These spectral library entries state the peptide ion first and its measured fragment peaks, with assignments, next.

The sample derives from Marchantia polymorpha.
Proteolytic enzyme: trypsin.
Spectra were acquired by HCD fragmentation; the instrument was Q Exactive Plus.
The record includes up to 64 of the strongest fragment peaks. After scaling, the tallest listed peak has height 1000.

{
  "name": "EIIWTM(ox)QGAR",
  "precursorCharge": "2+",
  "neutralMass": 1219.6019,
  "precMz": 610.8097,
  "mzs": [215.139, 243.133, 865.396, 679.318, 801.398, 355.069, 159.091, 615.319, 978.480, 914.483, 578.270, 433.202, 129.102, 300.170, 141.102, 424.689, 197.129, 175.119, 136.075, 310.176, 225.123, 130.065, 514.272, 272.175, 302.114, 431.237, 239.094, 480.738, 356.218, 299.061, 147.113, 303.176, 338.205, 424.197, 524.285, 120.081, 102.055, 110.071, 129.066, 848.381, 132.081, 173.128, 201.123, 127.086, 101.071, 146.060, 246.157, 285.009, 158.092, 155.081, 340.163, 783.376, 496.252, 489.745, 546.247, 130.086, 199.181, 418.993, 187.087, 756.408, 789.410, 225.042, 601.291, 579.283],
  "intensities": [1000, 785, 752, 669, 667, 447, 431, 335, 306, 235, 214, 167, 161, 157, 154, 151, 151, 150, 138, 120, 117, 113, 105, 103, 101, 101, 99, 98, 97, 93, 87, 83, 61, 59, 59, 58, 57, 56, 52, 50, 49, 48, 47, 46, 45, 43, 43, 43, 42, 42, 42, 42, 41, 40, 40, 39, 38, 33, 32, 32, 31, 31, 30, 30],
  "assignment": ["a2", "b2", "y7", "y6", "y7-CH4SO", "", "Imm-W", "y6-CH4SO", "y8", "y8-CH4SO", "y5", "y7 2+", "", "internal-IW", "", "y7-NH3 2+", "", "y1", "", "", "b2-H2O", "", "y5-CH4SO", "internal-IW-CO", "", "y4", "", "y8-H2O 2+", "b3", "", "", "y3", "b3-H2O", "y7-H2O 2+", "b4-H2O", "", "a1", "", "internal-GA", "", "", "", "", "", "Imm-Q", "", "y2", "", "y1-NH3", "", "y6 2+", "", "", "y8 2+", "", "", "", "", "", "", "", "", "", ""]
}
How sure: 99%

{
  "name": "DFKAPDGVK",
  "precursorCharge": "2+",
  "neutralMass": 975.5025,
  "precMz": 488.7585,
  "mzs": [129.102, 586.318, 235.107, 515.281, 147.113, 431.244, 136.075, 714.415, 303.202, 357.710, 130.086, 175.119, 120.081, 704.353, 462.233, 511.232, 510.230, 349.197, 787.379, 143.118, 568.308, 138.055, 369.176, 173.128, 276.170, 440.214, 624.316, 412.218, 703.346, 116.070, 201.123, 210.026, 155.118, 444.226, 263.102, 249.159, 232.139, 424.674, 143.081, 518.277, 341.179, 623.315, 101.071, 731.323, 159.092, 159.076, 334.139, 517.272, 161.092, 817.432, 204.134, 104.053, 403.228, 175.088, 189.087, 131.081, 171.113, 257.160, 127.087, 715.409, 183.112, 436.240, 347.166, 723.340],
  "intensities": [1000, 564, 477, 332, 289, 273, 255, 252, 227, 195, 180, 164, 145, 141, 131, 106, 97, 96, 91, 84, 79, 78, 77, 74, 72, 71, 63, 63, 62, 60, 50, 49, 48, 48, 48, 48, 44, 44, 44, 43, 43, 43, 42, 42, 41, 40, 40, 40, 40, 40, 39, 38, 37, 37, 37, 35, 35, 35, 34, 34, 34, 34, 34, 34],
  "assignment": ["y1-H2O", "y6", "a2", "y5", "y1", "y8 2+", "", "y7", "y3", "y7 2+", "y1-NH3", "", "Imm-F", "", "b4", "", "", "y7-NH3 2+", "", "", "y6-H2O", "", "internal-PDGV", "", "internal-FK", "", "", "internal-KAPD", "", "", "", "", "", "b4-H2O", "b2", "", "", "", "", "", "", "", "", "", "", "", "", "", "", "", "", "", "", "", "", "", "", "", "", "", "", "", "", ""]
}
How sure: 99%

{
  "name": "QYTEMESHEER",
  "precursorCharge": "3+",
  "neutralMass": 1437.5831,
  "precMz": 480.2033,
  "mzs": [136.076, 120.081, 247.107, 474.199, 459.192, 129.102, 657.294, 249.123, 433.205, 175.119, 207.112, 329.151, 102.055, 338.686, 724.336, 285.635, 514.708, 304.161, 147.113, 110.072, 203.102, 570.263, 231.096, 682.341, 786.337, 310.176, 246.124, 444.730, 917.376, 173.092, 579.314, 277.119, 384.668, 811.387, 143.118, 504.213, 201.087, 574.239, 264.133, 104.053, 235.108, 233.096, 101.071, 617.328, 626.336, 210.025, 795.374, 143.082, 393.672, 523.713, 292.165, 261.090, 225.098, 791.397, 130.086, 376.152, 185.092, 274.118, 155.081, 514.240, 171.113, 468.194, 764.290, 531.254],
  "intensities": [1000, 929, 552, 505, 434, 431, 423, 396, 379, 355, 350, 343, 336, 329, 322, 316, 311, 288, 278, 269, 262, 254, 249, 246, 233, 231, 229, 225, 190, 188, 188, 178, 177, 176, 174, 173, 171, 168, 147, 141, 137, 137, 132, 130, 122, 119, 118, 117, 114, 110, 109, 109, 99, 98, 98, 96, 95, 92, 91, 89, 88, 87, 86, 85],
  "assignment": ["Imm-Y", "", "", "parent-H2O 3+", "y7 2+", "", "y5", "", "y3", "y1", "", "y5 2+", "Imm-E", "", "", "y4 2+", "y8-H2O 2+", "y2", "", "Imm-H", "internal-TE-CO", "y4", "internal-TE", "", "y6", "", "", "", "y7", "", "", "y4-NH3 2+", "y6-H2O 2+", "", "", "b4-H2O", "", "y9 2+", "a2", "Imm-M", "", "internal-EM-CO", "a1", "", "", "", "", "", "y6 2+", "y8 2+", "", "internal-EM", "internal-SH", "", "", "b3-NH3", "", "b2-H2O", "", "", "", "", "b6-H2O", ""]
}
How sure: 99%

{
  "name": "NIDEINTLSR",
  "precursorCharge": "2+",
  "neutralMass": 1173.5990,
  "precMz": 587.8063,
  "mzs": [200.139, 947.477, 136.075, 809.377, 575.277, 228.134, 590.324, 832.450, 722.344, 703.409, 460.251, 1070.546, 193.097, 175.118, 337.150, 183.113, 155.117, 184.072, 319.138, 262.150, 105.276, 145.061, 343.161, 141.102, 1029.451, 476.279, 929.456, 472.201, 308.124, 201.122, 535.776, 221.092, 117.066, 358.160, 814.437, 207.112, 245.077, 120.081, 649.346, 202.081, 200.120, 791.360, 578.257, 251.102, 263.102, 957.447, 375.235, 200.158, 235.107, 309.108, 139.050, 229.119, 972.447, 650.358, 290.114, 127.050, 948.308, 762.421, 211.108, 809.229, 832.301, 573.306, 973.430, 406.172],
  "intensities": [1000, 979, 364, 347, 272, 213, 205, 202, 188, 181, 171, 139, 130, 115, 109, 103, 81, 76, 72, 57, 54, 51, 50, 45, 44, 40, 39, 38, 32, 32, 32, 32, 31, 30, 30, 30, 30, 29, 29, 28, 28, 26, 26, 25, 25, 24, 24, 23, 23, 22, 21, 21, 21, 21, 20, 20, 19, 19, 18, 17, 17, 16, 16, 15],
  "assignment": ["a2", "y8", "", "", "", "b2", "y5", "y7", "", "y6", "", "", "", "y1", "", "internal-LS-H2O", "", "", "", "y2", "", "", "b3", "", "", "y4", "", "b4", "", "internal-LS", "", "", "", "internal-IDE", "y7-H2O", "", "internal-DE", "", "", "", "", "", "", "", "", "", "y3", "", "", "", "", "internal-ID", "", "", "", "", "", "", "b2-NH3", "", "", "", "", ""]
}
How sure: 99%

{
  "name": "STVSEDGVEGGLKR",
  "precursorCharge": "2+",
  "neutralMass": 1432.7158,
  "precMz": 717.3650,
  "mzs": [1146.572, 930.498, 270.144, 815.471, 623.324, 573.790, 659.381, 1059.538, 189.086, 530.340, 175.119, 708.363, 1245.646, 171.076, 161.092, 673.844, 288.155, 357.176, 375.186, 187.108, 129.102, 758.458, 1128.562, 408.239, 303.212, 465.754, 143.081, 116.070, 486.219, 332.109, 217.082, 619.259, 431.178, 658.267, 699.350, 1246.628, 225.123, 369.142, 564.785, 614.322, 127.397, 473.320, 530.272, 468.208, 1041.518, 673.408, 1146.317, 739.317, 103.389, 488.194, 147.113, 470.188, 747.351, 504.227, 173.129, 460.202, 668.368, 653.254, 401.163, 628.354, 640.258, 583.237, 389.131, 664.839],
  "intensities": [1000, 688, 649, 645, 561, 547, 482, 420, 408, 367, 285, 258, 195, 149, 140, 128, 126, 121, 116, 108, 93, 93, 82, 80, 78, 72, 72, 72, 72, 64, 64, 63, 63, 60, 59, 57, 55, 53, 53, 53, 53, 52, 51, 49, 49, 46, 45, 44, 42, 38, 38, 35, 34, 31, 30, 29, 29, 28, 27, 27, 27, 27, 26, 26],
  "assignment": ["y11", "y9", "b3-H2O", "y8", "y12 2+", "y11 2+", "y6", "y10", "b2", "y5", "y1", "parent-H2O 2+", "y12", "b2-H2O", "a2", "y13 2+", "b3", "b4-H2O", "b4", "internal-VS", "", "y7", "y11-H2O", "y8 2+", "y2", "y9 2+", "", "", "b5-H2O", "internal-SED", "internal-SE", "b6", "internal-VSED", "b7-H2O", "", "", "", "", "y11-H2O 2+", "y12-H2O 2+", "", "y4", "y10 2+", "", "", "", "", "", "", "", "", "", "", "b5", "", "", "", "", "internal-EDGV", "", "", "", "internal-SEDG", "y13-H2O 2+"]
}
How sure: 99%

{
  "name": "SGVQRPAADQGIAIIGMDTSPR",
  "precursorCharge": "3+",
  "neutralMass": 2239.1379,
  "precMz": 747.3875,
  "mzs": [763.338, 876.421, 534.264, 626.324, 1067.520, 1060.542, 590.806, 989.506, 460.250, 576.808, 1251.641, 706.318, 575.277, 933.422, 882.439, 525.753, 272.171, 1180.602, 525.258, 505.753, 1364.729, 528.288, 359.203, 617.816, 609.295, 767.415, 136.075, 1119.506, 213.159, 175.118, 682.862, 568.293, 255.144, 617.318, 593.313, 199.180, 185.128, 157.133, 1010.497, 101.071, 581.799, 612.327, 120.081, 569.782, 608.794, 582.293, 171.112, 450.237, 185.164, 1152.606, 438.713, 696.366, 242.150, 1282.557, 143.117, 129.102, 169.097, 244.129, 1223.631, 1336.742, 547.281, 355.160, 376.223, 227.175],
  "intensities": [1000, 645, 540, 444, 397, 347, 277, 242, 234, 222, 197, 172, 114, 100, 95, 91, 88, 86, 85, 85, 77, 75, 67, 66, 66, 62, 61, 60, 59, 57, 57, 57, 57, 56, 54, 54, 53, 52, 50, 46, 45, 41, 41, 41, 41, 38, 37, 36, 34, 34, 34, 31, 30, 30, 30, 30, 28, 28, 27, 26, 25, 25, 25, 25],
  "assignment": ["y7", "y8", "b11 2+", "b13 2+", "b11", "y10", "b12 2+", "y9", "y4", "", "b13", "y6", "y5", "", "b9", "b11-NH3 2+", "y2", "b12", "b11-H2O 2+", "b10 2+", "b14", "b5", "y3", "b13-NH3 2+", "", "b8", "", "", "", "y1", "b14 2+", "", "y2-NH3", "b13-H2O 2+", "", "internal-II-CO", "internal-IA", "internal-IA-CO", "b10", "Imm-Q", "b12-H2O 2+", "", "", "", "", "b12-NH3 2+", "internal-GI", "", "", "a12", "y8 2+", "", "internal-GIA", "", "internal-GI-CO", "", "internal-PA", "b3", "", "", "", "b4-NH3", "", "internal-II"]
}
How sure: 99%